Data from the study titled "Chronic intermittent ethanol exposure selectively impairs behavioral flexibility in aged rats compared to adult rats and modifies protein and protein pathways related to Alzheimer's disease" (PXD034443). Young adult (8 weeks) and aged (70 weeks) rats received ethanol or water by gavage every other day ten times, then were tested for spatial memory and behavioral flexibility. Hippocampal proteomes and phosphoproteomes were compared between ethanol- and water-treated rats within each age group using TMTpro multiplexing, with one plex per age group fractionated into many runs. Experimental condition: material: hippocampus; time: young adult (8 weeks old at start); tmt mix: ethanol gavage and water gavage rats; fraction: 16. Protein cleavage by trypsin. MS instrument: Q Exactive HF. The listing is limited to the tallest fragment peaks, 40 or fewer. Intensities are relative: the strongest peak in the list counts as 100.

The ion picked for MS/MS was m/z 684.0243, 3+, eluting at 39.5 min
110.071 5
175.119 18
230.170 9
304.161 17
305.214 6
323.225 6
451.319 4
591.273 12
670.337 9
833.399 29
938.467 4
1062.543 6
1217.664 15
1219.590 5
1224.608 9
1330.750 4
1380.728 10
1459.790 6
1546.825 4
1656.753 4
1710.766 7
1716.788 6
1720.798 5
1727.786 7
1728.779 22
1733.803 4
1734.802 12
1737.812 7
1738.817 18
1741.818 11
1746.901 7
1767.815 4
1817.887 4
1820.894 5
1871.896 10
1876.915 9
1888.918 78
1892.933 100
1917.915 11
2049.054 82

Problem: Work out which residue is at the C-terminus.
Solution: The residue is arginine (R).

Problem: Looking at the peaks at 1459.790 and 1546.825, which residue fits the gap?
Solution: The match is serine (S): gap 87.035, residue mass 87.032.

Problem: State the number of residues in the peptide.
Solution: The peptide has 12 residues.

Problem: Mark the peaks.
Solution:
833.399,y7
175.119,y1
304.161,y2
1217.664,b5
591.273,y5
1380.728,y9
670.337,b3
1746.901,b10
1459.790,b7
305.214,whole tag
1330.750,b6
1546.825,b8

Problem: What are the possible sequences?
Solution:
  (tmtpro)-SYN(deam)K(tmtpro)DLESAEER (98%)

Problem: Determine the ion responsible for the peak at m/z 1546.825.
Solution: The peak at m/z 1546.825 is assigned to b8, which represents the first 8 residues (SYNKDLES), charge 1+.

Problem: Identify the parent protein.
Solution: 26S proteasome non-ATPase regulatory subunit 3 (Psmd3, A6HIT6), residues 496 to 507.

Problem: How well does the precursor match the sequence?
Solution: The error is 0.0 ppm, given a calculated m/z of 684.0243.